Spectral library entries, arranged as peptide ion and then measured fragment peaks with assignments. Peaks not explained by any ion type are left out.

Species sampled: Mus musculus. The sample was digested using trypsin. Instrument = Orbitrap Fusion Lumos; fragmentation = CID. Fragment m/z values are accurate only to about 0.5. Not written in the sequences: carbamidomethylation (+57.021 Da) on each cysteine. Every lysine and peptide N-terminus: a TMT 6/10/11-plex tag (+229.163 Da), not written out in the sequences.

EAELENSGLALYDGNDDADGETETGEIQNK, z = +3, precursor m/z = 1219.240
490.3	291 (y2);
618.4	466 (y3);
619.4	227 (y3 M+1);
731.6	440 (y4);
732.6	200 (y4 M+1);
801.5	283 (b5);
915.5	291 (b6);
917.6	601 (y6);
918.6	305 (y6 M+1);
1002.6	371 (b7);
1003.5	196 (b7 M+1);
1018.6	592 (y7);
1019.7	473 (y7 M+1);
1059.7	236 (b8);
1069.3	584 (y18^2);
1147.6	283 (y8);
1148.7	239 (y8 M+1);
1150.9	985 (y19^2);
1154.7	179 (b9-18);
1172.6	903 (b9);
1173.6	644 (b9 M+1);
1243.6	999 (b10);
1244.7	792 (b10 M+1);
1248.7	446 (y9);
1249.7	391 (y9 M+1);
1327.9	201 (y23^2);
1356.7	941 (b11);
1434.8	196 (y11);
1435.8	182 (y11 M+1);
1519.9	788 (b27^2 or b12);
1549.9	212 (y12);
1550.8	228 (y12 M+1);
1634.9	242 (b13);
1635.8	278 (b13 M+1)
Probability correct: 0.99